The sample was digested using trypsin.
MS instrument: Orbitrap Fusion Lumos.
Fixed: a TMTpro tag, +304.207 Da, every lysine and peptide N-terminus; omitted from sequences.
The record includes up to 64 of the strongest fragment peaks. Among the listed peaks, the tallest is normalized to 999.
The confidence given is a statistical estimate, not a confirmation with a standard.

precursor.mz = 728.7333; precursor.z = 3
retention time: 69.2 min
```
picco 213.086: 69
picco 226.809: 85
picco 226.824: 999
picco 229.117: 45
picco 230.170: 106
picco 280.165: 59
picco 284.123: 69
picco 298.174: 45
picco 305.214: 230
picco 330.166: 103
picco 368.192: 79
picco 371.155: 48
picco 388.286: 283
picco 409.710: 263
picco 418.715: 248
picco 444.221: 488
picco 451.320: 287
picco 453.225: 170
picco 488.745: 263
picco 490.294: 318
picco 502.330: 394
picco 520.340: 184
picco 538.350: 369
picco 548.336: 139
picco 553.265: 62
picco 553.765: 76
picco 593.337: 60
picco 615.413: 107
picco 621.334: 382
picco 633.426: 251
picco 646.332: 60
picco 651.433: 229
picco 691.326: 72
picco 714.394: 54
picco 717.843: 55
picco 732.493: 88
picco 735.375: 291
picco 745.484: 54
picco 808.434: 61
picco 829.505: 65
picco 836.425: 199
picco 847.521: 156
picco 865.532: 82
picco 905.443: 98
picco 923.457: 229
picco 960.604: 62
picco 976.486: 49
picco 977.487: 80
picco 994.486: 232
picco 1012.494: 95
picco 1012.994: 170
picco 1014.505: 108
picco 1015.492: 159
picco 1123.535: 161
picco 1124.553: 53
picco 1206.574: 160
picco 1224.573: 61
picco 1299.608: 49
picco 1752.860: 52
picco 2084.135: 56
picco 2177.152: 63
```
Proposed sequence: unassigned
Measured neutral mass: 2183.178 Da